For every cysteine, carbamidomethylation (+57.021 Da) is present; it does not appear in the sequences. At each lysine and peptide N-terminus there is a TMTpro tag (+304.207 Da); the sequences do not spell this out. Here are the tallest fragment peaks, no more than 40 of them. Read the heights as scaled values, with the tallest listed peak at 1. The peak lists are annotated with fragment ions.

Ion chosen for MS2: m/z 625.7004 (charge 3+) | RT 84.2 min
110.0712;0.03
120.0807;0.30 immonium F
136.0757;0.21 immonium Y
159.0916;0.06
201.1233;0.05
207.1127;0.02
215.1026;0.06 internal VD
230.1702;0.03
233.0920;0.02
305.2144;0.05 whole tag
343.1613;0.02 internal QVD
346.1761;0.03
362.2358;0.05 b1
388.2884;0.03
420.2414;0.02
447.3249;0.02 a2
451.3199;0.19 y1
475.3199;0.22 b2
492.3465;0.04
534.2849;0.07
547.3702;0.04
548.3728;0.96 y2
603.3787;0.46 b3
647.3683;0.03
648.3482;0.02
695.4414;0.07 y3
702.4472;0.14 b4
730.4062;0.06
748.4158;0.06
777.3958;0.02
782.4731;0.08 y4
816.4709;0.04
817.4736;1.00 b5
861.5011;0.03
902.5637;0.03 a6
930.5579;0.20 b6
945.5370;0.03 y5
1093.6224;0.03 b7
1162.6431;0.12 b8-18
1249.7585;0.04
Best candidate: GIQVDIYSFPK
Probability correct: 99%
Mods: only the fixed ones; Calculated mass: 1874.0799 Da; Precursor mass error: -0.3 ppm; Share of listed intensity explained: 85%; Cleavages seen: 10 of 10; Protein: Vascular cell adhesion protein 1 (Vcam1, P29534); Residues: 107-117

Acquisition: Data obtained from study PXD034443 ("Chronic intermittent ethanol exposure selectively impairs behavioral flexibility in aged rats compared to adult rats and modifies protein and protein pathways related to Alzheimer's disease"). In terms of species, the sample is from Rattus norvegicus. Recorded for this sample: material: hippocampus; time: aged (70 weeks old at start); tmt mix: ethanol gavage and water gavage rats; fraction: 12. The proteins were cleaved with trypsin. Measured on Q Exactive HF.